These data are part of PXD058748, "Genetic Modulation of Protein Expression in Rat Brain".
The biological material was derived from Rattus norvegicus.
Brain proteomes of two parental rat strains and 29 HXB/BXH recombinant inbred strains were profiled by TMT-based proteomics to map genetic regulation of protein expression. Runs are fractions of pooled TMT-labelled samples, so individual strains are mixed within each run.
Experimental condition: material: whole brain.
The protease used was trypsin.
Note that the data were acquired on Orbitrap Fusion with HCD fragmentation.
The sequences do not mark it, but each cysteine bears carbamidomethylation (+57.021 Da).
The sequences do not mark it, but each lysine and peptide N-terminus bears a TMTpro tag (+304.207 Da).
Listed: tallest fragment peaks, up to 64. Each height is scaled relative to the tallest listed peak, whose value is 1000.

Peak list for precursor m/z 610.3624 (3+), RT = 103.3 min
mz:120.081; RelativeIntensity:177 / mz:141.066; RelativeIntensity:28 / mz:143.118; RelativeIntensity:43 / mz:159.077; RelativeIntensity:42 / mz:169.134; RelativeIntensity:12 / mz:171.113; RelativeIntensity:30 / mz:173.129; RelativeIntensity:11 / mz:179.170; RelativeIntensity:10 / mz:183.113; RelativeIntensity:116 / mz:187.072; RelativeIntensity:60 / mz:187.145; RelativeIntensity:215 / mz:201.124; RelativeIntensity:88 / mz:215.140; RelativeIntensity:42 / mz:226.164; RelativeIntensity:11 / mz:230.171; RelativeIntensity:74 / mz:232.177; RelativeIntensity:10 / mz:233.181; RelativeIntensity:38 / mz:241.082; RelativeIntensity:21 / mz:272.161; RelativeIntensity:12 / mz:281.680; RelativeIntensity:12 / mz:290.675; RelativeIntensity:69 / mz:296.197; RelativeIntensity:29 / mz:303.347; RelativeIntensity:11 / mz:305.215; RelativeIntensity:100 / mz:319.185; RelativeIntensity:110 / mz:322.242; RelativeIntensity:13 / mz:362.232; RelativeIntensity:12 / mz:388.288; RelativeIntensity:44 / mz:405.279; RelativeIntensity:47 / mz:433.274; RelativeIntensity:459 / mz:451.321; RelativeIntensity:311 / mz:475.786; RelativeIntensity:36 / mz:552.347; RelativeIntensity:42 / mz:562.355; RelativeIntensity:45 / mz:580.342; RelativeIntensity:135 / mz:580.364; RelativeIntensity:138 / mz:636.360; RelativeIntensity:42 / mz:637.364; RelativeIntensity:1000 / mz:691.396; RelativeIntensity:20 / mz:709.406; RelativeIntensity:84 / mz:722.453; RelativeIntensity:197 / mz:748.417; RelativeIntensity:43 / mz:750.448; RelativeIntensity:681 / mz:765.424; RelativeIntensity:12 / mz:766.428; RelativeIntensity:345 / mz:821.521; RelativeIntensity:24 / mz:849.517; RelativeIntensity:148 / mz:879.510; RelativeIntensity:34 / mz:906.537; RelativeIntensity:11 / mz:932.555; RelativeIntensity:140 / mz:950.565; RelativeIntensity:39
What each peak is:
y(1)	451.321
y(1)^2	226.164
y(2)	580.364
y(3)	709.406
y(4)	766.428
y(5)	879.510
b(1)	433.274
b(2)	580.342
b(3)	637.364
b(4)	750.448
b(5)	849.517
b(6)	950.565
y(2)-18	562.355
y(2)-18^2	281.680
y(3)-18	691.396
y(4)-18	748.417
b(6)-18	932.555
a(1)	405.279
a(2)	552.347
a(4)	722.453
a(5)	821.521
int GI-28	143.118
int GE-28	159.077
int GI	171.113
int VT-28	173.129
int VT-18	183.113
int GE	187.072
int TI-28	187.145
int VT	201.124
int TI	215.140
int TIG	272.161
Imm-F	120.081
intact tag	305.215
Best match: QFGIVTIGEEK
Confidence in the match: firm
PTMs: only the fixed ones
Calculated monoisotopic mass: 1828.0591 Da
Precursor error: +3.4 ppm
Intensity explained: 89%
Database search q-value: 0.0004
Source protein: Neuronal membrane glycoprotein M6-a (Gpm6a, Q812E9)
Protein positions: 179-189
Measured neutral mass: 1828.065 Da